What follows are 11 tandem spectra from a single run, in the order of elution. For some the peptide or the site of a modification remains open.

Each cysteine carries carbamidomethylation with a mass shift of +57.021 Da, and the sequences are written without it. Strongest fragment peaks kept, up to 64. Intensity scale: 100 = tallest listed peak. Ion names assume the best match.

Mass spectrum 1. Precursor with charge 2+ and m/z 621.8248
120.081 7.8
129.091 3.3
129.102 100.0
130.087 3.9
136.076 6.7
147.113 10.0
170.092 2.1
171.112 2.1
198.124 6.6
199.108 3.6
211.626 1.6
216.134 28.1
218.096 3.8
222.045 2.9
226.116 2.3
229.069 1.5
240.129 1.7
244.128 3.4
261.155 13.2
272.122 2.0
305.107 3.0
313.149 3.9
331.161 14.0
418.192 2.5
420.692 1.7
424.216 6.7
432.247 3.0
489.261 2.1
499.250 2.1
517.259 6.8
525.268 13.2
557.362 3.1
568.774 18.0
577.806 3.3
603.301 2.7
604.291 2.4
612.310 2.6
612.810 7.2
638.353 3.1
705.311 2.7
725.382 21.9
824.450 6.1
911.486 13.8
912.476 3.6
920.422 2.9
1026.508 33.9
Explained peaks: y1-H2O = 129.102, y1-NH3 = 130.087, Y immonium = 136.076, y1 = 147.113, b2-H2O = 198.124, b2-NH3 = 199.108, b2 = 216.134, y2-NH3 = 244.128, y2 = 261.155, b3-H2O = 313.149, b3 = 331.161, b4 = 418.192, y3 = 424.216, b5-H2O = 499.250, b5 = 517.259, y4 = 525.268, y10 2+ = 577.806, b6 = 604.291, precursor-H2O 2+ = 612.310, precursor-NH3 2+ = 612.810, y5 = 638.353, y6 = 725.382, y7 = 824.450, y8 = 911.486, y9 = 1026.508
Ranked matches:
#1 SKDSVSITYNK with an M+1 precursor - secure

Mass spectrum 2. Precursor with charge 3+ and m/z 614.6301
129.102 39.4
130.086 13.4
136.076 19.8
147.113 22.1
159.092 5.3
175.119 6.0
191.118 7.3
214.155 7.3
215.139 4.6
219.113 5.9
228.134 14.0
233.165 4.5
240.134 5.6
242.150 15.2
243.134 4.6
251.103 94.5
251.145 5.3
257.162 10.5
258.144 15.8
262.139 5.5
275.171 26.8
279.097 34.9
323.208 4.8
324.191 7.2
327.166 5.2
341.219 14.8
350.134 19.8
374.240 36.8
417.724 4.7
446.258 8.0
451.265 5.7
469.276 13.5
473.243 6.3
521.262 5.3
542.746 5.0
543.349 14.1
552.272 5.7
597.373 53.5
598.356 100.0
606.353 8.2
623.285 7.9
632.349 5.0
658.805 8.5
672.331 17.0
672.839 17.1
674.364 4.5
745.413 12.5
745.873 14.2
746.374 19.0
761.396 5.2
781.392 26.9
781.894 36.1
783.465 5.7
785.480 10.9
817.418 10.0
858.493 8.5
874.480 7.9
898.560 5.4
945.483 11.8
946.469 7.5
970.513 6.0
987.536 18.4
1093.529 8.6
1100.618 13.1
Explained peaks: y1-H2O = 129.102, y1-NH3 = 130.086, Y immonium = 136.076, y1 = 147.113, a2 = 251.103, b2 = 279.097, b3 = 350.134, y13 3+ = 521.262, y12 2+ = 745.873, y12 2+ isotope = 746.374, y13 2+ = 781.392, y13 2+ isotope = 781.894, y7 = 817.418, y9 = 1093.529
Ranked matches:
#1 DYAFIHFEDRDNAVK with an M+2 precursor - secure

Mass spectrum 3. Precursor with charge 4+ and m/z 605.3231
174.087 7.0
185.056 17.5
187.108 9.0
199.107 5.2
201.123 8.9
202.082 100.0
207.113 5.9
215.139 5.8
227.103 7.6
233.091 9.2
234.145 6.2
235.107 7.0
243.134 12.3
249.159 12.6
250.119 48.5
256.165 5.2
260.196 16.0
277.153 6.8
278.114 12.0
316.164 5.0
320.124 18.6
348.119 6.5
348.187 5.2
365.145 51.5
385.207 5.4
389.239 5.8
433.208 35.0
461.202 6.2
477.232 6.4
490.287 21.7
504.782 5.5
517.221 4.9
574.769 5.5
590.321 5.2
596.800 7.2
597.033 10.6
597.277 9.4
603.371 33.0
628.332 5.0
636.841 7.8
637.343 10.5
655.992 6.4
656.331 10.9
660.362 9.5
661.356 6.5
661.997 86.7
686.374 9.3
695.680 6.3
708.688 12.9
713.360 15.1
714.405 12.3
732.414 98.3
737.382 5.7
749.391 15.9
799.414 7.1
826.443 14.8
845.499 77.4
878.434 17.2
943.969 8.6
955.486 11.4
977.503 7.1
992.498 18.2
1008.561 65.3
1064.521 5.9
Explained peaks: none made
Ranked matches: unidentified

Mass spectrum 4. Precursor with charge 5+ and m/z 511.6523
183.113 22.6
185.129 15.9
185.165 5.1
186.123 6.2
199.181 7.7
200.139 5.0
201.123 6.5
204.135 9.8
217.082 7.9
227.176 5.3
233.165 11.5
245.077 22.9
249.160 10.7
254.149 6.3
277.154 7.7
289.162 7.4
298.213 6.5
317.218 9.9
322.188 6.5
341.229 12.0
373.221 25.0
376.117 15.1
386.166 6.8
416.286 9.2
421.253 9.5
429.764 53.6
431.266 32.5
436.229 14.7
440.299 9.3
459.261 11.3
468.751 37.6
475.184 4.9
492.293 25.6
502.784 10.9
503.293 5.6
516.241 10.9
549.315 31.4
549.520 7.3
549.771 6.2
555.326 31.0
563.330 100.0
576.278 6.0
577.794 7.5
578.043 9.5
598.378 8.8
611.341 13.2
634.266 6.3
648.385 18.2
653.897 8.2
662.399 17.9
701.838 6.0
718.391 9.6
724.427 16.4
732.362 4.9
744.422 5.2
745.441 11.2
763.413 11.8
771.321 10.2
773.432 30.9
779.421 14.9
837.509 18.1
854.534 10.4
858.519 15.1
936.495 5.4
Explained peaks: y6 2+ = 386.166, y8 2+ = 516.241, y5 = 634.266, y18 3+ = 732.362, y6 = 771.321
Ranked matches:
#1 NMLAEHDKLVEEIFIHEDQDK with an M+1 precursor - favoured

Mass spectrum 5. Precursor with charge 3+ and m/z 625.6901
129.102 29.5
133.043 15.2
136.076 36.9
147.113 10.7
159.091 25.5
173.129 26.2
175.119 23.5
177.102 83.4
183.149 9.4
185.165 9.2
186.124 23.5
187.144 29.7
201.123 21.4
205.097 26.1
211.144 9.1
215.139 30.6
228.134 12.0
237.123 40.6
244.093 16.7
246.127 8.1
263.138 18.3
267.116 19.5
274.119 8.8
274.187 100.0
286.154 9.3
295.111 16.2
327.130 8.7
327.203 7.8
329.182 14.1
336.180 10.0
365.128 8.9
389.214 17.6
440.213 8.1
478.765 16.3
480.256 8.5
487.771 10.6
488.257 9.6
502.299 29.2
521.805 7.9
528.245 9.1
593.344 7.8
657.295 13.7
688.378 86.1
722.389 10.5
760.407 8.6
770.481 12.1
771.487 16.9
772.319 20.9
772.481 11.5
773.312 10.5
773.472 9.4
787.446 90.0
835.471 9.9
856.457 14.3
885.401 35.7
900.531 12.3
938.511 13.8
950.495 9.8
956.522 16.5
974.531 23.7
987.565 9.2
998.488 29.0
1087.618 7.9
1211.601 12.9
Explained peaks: Y immonium = 136.076, W immonium = 159.091, SI-CO internal = 173.129, y1 = 175.119, PL-CO internal = 183.149, GK internal = 186.124, a2 = 187.144, SI internal = 201.123, PL internal = 211.144, b2 = 215.139, y2 = 274.187, VW internal = 286.154, y5-NH3 2+ = 336.180, y3 = 389.214, b9-H2O 2+ = 478.765, b9 2+ = 487.771, y4 = 502.299, y5 = 688.378, y6 = 787.446, y7 = 900.531, b9-H2O = 956.522, b9 = 974.531, y8 = 987.565, b10 = 1087.618
Ranked matches:
#1 ITGKPLYNSIVWLDVR with an M+1 precursor - secure

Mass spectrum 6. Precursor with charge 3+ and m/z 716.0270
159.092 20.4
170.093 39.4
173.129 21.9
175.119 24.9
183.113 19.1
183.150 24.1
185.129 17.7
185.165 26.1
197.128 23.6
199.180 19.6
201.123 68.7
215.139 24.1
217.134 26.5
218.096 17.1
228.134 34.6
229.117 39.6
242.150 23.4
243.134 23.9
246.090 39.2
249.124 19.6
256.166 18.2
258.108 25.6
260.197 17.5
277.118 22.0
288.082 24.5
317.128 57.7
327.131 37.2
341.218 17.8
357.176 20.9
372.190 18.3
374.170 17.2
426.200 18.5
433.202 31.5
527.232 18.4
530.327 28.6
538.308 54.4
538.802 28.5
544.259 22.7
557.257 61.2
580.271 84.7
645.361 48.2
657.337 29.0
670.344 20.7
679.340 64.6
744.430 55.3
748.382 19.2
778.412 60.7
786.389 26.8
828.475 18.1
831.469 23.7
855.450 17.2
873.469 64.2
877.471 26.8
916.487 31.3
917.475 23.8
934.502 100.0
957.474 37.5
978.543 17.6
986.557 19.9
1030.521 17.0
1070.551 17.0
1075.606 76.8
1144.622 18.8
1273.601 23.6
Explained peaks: a2 = 201.123, b2 = 229.117, AIA internal = 256.166, AMN internal = 317.128, y5 = 530.327, b5 = 557.257, y6 = 645.361, b6 = 670.344, y7 = 744.430, y8-H2O = 855.450, y8 = 873.469, y9 = 986.557
Ranked matches:
#1 DLEQAIAMNGDIEVDGNLVK with an M+2 precursor - probable

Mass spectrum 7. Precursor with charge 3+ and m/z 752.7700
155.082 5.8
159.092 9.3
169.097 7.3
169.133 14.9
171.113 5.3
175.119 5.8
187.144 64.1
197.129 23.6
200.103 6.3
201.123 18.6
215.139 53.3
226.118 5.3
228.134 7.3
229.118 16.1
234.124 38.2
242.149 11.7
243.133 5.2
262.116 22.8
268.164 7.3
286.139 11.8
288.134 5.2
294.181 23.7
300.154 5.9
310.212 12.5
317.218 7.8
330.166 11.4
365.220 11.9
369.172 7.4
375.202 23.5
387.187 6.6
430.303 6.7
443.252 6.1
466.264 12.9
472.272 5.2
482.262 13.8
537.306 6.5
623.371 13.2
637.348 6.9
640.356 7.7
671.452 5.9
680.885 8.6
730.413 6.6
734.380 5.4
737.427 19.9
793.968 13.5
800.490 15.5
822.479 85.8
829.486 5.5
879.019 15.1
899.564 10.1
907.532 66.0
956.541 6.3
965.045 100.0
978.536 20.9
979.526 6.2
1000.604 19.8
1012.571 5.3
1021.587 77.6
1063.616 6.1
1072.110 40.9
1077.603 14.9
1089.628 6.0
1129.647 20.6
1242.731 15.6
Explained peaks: GL internal = 171.113, a2 = 187.144, b2-H2O = 197.129, ID-CO internal = 201.123, b2 = 215.139, GLG internal = 228.134, ID internal = 229.118, VAA internal = 242.149, PVA internal = 268.164, IDG internal = 286.139, y2 = 294.181, b3-H2O = 310.212, TID internal = 330.166, y3 = 365.220, TIDG internal = 387.187, b4 = 443.252, y4 = 466.264, b5-H2O = 482.262, y5 = 537.306, y12 2+ = 623.371, y13 2+ = 680.885, y14 2+ = 737.427, y15 2+ = 793.968, y8 = 822.479, y17 2+ = 879.019, y18 2+ = 907.532, y19-NH3 2+ = 956.541, y19 2+ = 965.045, y20-H2O 2+ = 1012.571, y20 2+ = 1021.587, y21 2+ = 1072.110, y11 = 1089.628
Ranked matches:
#1 ITIDGLGLIDRPVAATLATAFK - secure

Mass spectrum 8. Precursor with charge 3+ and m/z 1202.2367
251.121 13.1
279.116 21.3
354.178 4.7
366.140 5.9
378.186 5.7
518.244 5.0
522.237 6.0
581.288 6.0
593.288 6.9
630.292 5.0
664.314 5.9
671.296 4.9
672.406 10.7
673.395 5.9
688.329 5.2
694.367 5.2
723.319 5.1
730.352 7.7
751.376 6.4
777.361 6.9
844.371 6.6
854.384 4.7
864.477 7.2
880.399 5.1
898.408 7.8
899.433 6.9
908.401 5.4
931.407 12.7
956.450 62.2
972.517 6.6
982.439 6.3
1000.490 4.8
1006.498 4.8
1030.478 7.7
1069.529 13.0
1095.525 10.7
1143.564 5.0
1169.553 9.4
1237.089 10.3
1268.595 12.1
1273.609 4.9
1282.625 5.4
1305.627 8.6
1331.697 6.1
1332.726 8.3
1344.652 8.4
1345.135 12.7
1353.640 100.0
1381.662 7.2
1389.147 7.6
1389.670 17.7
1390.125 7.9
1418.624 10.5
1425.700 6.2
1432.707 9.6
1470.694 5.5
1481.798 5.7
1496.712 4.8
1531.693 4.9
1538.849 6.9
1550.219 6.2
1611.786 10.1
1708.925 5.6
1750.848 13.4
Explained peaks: a2 = 251.121, b2 = 279.116, b3 = 378.186, y5 = 593.288, b6 = 664.314, y6 = 730.352, b8-H2O = 880.399, b8 = 898.408, y8 = 956.450, y9 = 1069.529, y23-H2O 2+ = 1344.652, y23-NH3 2+ = 1345.135, y23 2+ = 1353.640, y24 2+ = 1389.147, y12 = 1425.700, y25 2+ = 1470.694, y13 = 1611.786
Ranked matches:
#1 FMVQSAYAPPGEVNMEQIWNEIIPEHLMDSK with an M+1 precursor - probable

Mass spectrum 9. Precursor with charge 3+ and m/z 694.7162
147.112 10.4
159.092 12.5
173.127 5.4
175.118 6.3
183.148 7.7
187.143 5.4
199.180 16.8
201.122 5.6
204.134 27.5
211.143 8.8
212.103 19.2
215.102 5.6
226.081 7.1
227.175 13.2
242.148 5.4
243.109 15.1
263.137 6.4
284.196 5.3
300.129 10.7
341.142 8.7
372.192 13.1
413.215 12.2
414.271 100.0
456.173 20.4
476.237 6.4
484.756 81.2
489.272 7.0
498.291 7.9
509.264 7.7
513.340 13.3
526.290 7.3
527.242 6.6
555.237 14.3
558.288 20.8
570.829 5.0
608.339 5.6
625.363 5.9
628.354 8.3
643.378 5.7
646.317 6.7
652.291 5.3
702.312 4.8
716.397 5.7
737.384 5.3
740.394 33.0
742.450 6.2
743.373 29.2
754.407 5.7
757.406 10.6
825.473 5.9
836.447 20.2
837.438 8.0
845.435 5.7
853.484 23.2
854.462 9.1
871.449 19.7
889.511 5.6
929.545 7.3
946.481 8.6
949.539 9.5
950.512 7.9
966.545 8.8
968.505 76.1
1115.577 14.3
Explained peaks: y1 = 147.112, PI-CO internal = 183.148, LL-CO internal = 199.180, y2 = 204.134, PI internal = 211.143, PN internal = 212.103, VD internal = 215.102, b2-NH3 = 226.081, LL internal = 227.175, b2 = 243.109, GLL internal = 284.196, b3 = 300.129, b4 = 413.215, y4 = 414.271, PNED internal = 456.173, y9-NH3 2+ = 476.237, y9 2+ = 484.756, DLLF internal = 489.272, b5-NH3 = 509.264, y5 = 513.340, b5 = 526.290, PNEDV internal = 555.237, y10 2+ = 558.288, b6-NH3 = 608.339, b6 = 625.363, PNEDVP internal = 652.291, b7 = 740.394, y7 = 757.406, b8-NH3 = 836.447, b8 = 853.484, y8 = 871.449, b9-NH3 = 949.539, y9-H2O = 950.512, b9 = 966.545, y9 = 968.505, y10 = 1115.577
Ranked matches:
#1 NQGLLVDLLFPNEDVPIGK with an M+1 precursor - secure

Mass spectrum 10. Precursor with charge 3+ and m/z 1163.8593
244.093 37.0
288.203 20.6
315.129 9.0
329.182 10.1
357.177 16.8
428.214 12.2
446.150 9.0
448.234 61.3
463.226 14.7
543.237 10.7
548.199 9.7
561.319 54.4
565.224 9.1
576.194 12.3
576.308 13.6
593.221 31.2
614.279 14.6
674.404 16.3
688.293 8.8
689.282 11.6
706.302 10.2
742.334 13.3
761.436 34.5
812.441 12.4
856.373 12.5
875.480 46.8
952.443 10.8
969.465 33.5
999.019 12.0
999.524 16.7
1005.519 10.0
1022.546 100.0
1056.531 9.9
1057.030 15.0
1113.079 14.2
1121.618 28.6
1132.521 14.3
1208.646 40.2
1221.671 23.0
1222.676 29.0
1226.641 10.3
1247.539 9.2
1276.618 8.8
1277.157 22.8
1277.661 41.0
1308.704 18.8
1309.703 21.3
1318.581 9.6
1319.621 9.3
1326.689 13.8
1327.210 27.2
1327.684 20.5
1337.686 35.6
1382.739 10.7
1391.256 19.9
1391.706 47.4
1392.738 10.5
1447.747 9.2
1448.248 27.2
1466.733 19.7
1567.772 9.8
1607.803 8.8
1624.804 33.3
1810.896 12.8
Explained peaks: b3 = 244.093, y2 = 288.203, DAQ internal = 315.129, a4 = 329.182, b4 = 357.177, b5 = 428.214, y3 = 448.234, b6 = 543.237, y4 = 561.319, b7 = 614.279, y5 = 674.404, b8 = 742.334, y6 = 761.436, b9 = 856.373, y7 = 875.480, b10-NH3 = 952.443, b10 = 969.465, y8-NH3 = 1005.519, y8 = 1022.546, y9 = 1121.618, b11 = 1132.521, y10 = 1208.646, b12 = 1247.539, b13 = 1318.581, y11 = 1337.686, y12 = 1466.733, y13 = 1567.772, y14 = 1624.804, y15 = 1810.896
Ranked matches:
#1 DGAIADAQNLYDAGESSWGTEESVFNSILCIR with an M+1 precursor - probable

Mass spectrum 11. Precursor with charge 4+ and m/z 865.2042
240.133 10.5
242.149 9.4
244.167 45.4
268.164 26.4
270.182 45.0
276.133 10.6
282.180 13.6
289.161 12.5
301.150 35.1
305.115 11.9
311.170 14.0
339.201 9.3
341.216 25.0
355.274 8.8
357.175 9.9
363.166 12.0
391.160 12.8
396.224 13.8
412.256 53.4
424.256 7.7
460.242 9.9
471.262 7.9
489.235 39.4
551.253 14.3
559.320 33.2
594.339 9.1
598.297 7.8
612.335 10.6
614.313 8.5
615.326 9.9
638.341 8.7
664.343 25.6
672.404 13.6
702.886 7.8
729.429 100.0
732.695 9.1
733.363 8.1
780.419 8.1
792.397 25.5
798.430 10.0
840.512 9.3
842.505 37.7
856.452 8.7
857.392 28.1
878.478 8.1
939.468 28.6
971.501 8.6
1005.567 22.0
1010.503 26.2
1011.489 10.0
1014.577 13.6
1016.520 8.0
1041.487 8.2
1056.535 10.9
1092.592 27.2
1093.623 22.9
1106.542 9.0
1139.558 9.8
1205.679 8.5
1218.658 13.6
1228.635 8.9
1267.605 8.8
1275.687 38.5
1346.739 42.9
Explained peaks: y2 = 244.167, b3 = 301.150, NLE internal = 357.175, b4-H2O = 396.224, y4 = 412.256, y5 = 559.320, y11-H2O 2+ = 594.339, b6-H2O = 638.341, y6 = 672.404, y7 = 729.429, b8-H2O = 780.419, b8 = 798.430, y8 = 842.505, y9 = 1005.567, y10 = 1092.592, y11 = 1205.679
Ranked matches:
#1 SVNLELAAIESAAEDDKIFYALSYLGLFPAPK with an M+2 precursor - probable

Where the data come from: Source organism: Psylliodes chrysocephalus. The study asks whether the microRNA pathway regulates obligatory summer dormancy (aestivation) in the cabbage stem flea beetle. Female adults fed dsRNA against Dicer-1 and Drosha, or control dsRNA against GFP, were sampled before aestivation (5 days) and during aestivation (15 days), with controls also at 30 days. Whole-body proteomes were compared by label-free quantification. The sample: material: whole body, adult females (pool of 4). Peptides were produced with trypsin as the protease. Mass spectrometer: Q Exactive. Fragmentation method: HCD.